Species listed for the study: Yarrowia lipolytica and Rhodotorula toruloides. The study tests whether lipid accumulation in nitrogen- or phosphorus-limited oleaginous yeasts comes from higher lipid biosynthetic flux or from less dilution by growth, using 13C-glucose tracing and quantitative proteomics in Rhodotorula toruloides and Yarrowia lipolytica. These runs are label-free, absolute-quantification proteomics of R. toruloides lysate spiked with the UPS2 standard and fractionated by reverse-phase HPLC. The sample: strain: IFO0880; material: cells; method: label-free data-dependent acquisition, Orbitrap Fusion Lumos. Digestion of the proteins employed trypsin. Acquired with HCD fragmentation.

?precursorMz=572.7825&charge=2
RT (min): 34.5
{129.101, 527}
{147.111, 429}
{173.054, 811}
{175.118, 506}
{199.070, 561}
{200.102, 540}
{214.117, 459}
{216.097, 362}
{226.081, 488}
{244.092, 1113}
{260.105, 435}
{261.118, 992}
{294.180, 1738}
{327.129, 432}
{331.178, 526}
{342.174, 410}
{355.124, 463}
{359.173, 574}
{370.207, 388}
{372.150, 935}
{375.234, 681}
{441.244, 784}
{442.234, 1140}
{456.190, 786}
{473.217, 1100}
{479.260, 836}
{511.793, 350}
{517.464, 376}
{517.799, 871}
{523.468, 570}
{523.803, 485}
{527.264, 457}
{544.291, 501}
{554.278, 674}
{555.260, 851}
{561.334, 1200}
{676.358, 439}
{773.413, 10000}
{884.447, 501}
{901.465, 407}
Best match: N[Deamidated]GAQPDSVSIR, 95%
Chemical formula: C46H77N15O19; Calculated monoisotopic mass: 1143.5520 Da; Mass error: -1.4 ppm; Backbone bonds with an ion: 7 of 10; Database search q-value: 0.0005; Measured neutral mass: 1143.550 Da; Order not fixed by the main ion series: N1-G2, S7-V8, S9-I10
Explained peaks: b(2) (173.054), y(1) (175.118), internal AQ (200.102), a(3) (216.097), b(3)-H2O (226.081), b(3) (244.092), b(4)-NH3 (355.124), b(4) (372.150), y(3) (375.234), y(8)-H2O++ (442.234), y(5) (561.334), y(6) (676.358), y(7) (773.413), y(8)-NH3 (884.447), y(8) (901.465)